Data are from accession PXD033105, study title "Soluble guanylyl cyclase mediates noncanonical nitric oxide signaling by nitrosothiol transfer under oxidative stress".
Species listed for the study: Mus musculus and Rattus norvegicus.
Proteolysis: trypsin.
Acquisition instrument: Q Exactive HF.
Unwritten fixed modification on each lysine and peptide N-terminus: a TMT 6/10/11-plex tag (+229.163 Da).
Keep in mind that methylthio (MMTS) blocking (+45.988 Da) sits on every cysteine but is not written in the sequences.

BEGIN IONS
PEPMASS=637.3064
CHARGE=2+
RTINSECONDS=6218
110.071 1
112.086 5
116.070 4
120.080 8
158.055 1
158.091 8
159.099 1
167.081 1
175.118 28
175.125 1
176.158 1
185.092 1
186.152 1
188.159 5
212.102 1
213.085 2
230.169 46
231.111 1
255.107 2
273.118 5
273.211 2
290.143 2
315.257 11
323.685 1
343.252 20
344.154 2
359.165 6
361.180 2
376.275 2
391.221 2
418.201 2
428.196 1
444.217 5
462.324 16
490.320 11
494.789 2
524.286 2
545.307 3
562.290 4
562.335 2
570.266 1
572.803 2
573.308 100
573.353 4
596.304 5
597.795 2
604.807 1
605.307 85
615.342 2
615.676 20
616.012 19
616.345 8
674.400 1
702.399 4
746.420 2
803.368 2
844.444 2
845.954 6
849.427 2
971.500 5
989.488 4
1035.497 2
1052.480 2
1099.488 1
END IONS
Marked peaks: parent-CH4SO^2 at 605.307, intact tag at 230.169, y1 at 175.118, b1 at 343.252, a2 at 462.324, a1 at 315.257, b2 at 490.320, imm(F) at 120.080, y1-NH3 at 158.091, y4-CH4SO at 444.217, imm(R-NH3) at 112.086, y2-NH3 at 273.118, b4-CH4SO at 702.399, b3-CH4SO at 573.353, b7-CH4SO at 1035.497, y3-NH3 at 344.154, b5-CH4SO at 849.427, y3 at 361.180, y2 at 290.143, b7 at 1099.488
Best candidate: LFM[+15.9949]EM[+15.9949]ADR 99%
Modifications: oxidation on M3 and oxidation on M5
Elemental formula: C51[13C]4H89N12[15N]O17S2
Calculated monoisotopic mass: 1272.6045 Da
Precursor mass error: -4.9 ppm
Explained intensity: 52%
Cleavages seen: 5 of 7